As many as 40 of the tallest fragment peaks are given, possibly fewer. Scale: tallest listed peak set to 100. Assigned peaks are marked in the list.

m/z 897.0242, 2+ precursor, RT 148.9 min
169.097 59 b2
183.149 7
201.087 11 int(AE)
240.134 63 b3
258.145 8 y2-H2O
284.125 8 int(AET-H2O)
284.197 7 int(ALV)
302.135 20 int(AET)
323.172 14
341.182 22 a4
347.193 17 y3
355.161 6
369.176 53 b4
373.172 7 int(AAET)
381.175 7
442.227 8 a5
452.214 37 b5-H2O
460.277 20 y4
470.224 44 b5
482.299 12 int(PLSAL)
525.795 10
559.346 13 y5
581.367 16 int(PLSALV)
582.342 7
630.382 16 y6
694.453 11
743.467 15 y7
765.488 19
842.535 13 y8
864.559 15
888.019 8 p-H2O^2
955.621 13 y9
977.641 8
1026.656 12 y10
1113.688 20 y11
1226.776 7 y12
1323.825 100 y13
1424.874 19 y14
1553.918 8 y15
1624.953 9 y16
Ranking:
1. PAAETPLSALVLAVLAEK, probability 0.99
Modified residues: none; Intensity explained: 86%; Cleavages seen: 14 of 17; Protein match: Succinate-semialdehyde dehydrogenase (gabD-2, Q5LN84)

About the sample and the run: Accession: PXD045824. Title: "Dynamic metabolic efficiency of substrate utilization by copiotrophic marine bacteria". Species in the dataset: Alteromonas macleodii and Ruegeria pomeroyi DSS-3. The sample: strain: DSS-3; material: cells; medium: acetate. The proteins had been digested by trypsin. Instrument = Orbitrap Fusion.